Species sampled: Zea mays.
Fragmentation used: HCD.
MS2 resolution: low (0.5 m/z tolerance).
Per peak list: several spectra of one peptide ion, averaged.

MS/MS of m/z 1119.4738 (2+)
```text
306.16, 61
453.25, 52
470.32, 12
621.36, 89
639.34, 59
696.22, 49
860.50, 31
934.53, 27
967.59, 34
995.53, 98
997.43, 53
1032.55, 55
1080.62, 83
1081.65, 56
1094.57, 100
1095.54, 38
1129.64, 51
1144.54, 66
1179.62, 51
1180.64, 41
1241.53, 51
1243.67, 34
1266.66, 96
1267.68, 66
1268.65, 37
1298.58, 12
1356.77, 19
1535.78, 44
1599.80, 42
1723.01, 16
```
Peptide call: HADEGEGGEIVFGGM[Oxidation]DSSHYK
Estimated confidence: strong, 90%
Modifications: oxidation on M15
Elemental formula: C94H136N26O36S
Matched intensity: 54%
Backbone bonds with an ion: 9 of 20
Stretches of unproven order: H1-E4, G5-E6, G8-E9, G14-D16, S17-K21
Matched peaks:
621.36,y5
997.43,y9
1144.54,y10
1243.67,y11
1356.77,y12
1599.80,y15
453.25,b4
639.34,b6
696.22,b7
995.53,b10
1094.57,b11
1241.53,b12
1298.58,b13
306.16,b3-H2O
1095.54,b11 13C